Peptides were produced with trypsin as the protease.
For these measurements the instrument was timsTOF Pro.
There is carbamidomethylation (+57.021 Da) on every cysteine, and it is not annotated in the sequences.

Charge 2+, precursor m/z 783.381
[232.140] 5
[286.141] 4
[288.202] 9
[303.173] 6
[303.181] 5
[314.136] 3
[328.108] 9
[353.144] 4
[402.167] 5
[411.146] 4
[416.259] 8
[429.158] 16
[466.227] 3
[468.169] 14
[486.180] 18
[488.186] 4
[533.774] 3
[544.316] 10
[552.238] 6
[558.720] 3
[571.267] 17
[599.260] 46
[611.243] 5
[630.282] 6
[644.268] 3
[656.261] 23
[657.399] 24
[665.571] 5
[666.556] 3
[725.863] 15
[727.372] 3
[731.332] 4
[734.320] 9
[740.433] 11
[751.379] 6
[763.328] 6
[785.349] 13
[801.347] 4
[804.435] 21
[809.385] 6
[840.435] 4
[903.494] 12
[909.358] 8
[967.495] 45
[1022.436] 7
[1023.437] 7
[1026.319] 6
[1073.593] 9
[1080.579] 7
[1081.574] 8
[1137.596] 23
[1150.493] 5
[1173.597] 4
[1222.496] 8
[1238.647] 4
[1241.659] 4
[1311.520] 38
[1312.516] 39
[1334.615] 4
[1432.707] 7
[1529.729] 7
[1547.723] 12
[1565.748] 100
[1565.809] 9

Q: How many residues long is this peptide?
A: Peptide length = 14 residues.

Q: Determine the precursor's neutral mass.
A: 1564.747 Da, the result of (m/z minus 1.00728) times 2.

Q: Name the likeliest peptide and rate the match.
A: DPDTGLYM[+15.9949]LQLAGR
Probability correct: 0.99
Also possible: none

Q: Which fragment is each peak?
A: y2+ at 232.14 | y3+ at 303.17 | b3+ at 328.11 | b4-H2O+ at 411.15 | y4+ at 416.26 | b4+ at 429.16 | b5-H2O+ at 468.17 | b5+ at 486.18 | y5+ at 544.32 | a6+ at 571.27 | b6+ at 599.26 | y6+ at 657.40 | y13++ at 725.86 | y7-CH4SO+ at 740.43 | p-CH4SO++ at 751.38 | y7+ at 804.44 | y8-CH4SO+ at 903.49 | b8+ at 909.36 | y8+ at 967.50 | b9+ at 1022.44 | b9+ iso1 at 1023.44 | y9+ at 1080.58 | y9+ iso1 at 1081.57 | y10+ at 1137.60 | b10+ at 1150.49 | y11+ at 1238.65 | b12+ at 1334.62 | y13-H2O+ at 1432.71 | p+ at 1565.75

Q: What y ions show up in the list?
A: y2, y3, y4, y5, y6, y7, y8, y9, y10, y11 and y13.

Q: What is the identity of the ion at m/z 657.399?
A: The peak at m/z 657.399 is assigned to y6+, which represents the last 6 residues (LQLAGR), charge 1+.

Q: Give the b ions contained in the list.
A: b3, b4, b5, b6, b8, b9, b10 and b12.